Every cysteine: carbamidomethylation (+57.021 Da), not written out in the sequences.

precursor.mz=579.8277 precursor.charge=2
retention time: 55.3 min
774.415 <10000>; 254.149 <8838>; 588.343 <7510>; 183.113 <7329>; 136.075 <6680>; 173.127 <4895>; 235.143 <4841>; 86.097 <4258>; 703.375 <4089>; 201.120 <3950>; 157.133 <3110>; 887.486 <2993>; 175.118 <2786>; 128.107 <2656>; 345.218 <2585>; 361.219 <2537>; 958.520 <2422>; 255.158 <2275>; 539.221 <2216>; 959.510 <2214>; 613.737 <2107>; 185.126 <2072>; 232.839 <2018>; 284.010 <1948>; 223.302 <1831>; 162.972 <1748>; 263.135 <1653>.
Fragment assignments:
- 774.415: y7
- 254.149: b3-H2O
- 588.343: y5
- 183.113: b2-H2O
- 173.127: a2
- 86.097: imm L/I
- 703.375: y6
- 201.120: b2
- 157.133: int(AI-CO)
- 887.486: y8
- 175.118: y1
- 361.219: y3
- 958.520: y9
- 185.126: int(AI)
Candidate peptides: {"VTAIADNLVSR": "99%"}
Precursor mass error: +0.4 ppm | Share of listed intensity explained: 66% | Bond coverage: 7 of 10 | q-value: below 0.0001 | Organism: Streptococcus pneumoniae | Order taken from the database: V1-T2, N7-L8, V9-S10

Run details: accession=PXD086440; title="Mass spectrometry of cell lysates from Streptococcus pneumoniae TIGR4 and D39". Species listed for the study: Streptococcus pneumoniae TIGR4 and Streptococcus pneumoniae D39. Proteolytic enzyme: trypsin. For these measurements the instrument was Q Exactive HF.